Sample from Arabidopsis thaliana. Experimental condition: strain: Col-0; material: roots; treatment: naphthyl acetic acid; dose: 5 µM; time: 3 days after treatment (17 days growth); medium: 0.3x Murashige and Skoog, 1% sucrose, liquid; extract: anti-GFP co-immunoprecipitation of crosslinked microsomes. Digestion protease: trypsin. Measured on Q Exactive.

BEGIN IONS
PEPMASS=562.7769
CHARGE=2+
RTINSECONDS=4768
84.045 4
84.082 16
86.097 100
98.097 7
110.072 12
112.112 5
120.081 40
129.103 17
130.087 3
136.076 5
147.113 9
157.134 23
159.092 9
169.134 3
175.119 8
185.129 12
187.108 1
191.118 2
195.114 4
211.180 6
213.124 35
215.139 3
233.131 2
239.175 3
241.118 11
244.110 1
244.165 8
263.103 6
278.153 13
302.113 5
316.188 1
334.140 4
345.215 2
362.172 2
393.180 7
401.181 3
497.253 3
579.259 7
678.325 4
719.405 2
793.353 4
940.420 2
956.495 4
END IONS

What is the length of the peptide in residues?
Residue count: 9.

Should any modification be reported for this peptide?
The answer is no.

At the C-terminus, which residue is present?
It is lysine (K).

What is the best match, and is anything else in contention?
LAFDVWDMK
How sure: 99%

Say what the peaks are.
84.08 -> immonium K-NH3, 86.10 -> immonium L/I, 120.08 -> immonium F, 129.10 -> y1-H2O, 130.09 -> y1-NH3, 147.11 -> y1, 157.13 -> a2, 159.09 -> immonium W, 185.13 -> b2, 263.10 -> int FD, 278.15 -> y2, 302.11 -> int WD, 334.14 -> int AFD, 362.17 -> int FDV, 393.18 -> y3, 401.18 -> int DVW, 579.26 -> y4, 678.33 -> y5, 793.35 -> y6, 940.42 -> y7

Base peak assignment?
What appears at m/z 86.097 is immonium L/I, namely the immonium ion of leucine or isoleucine.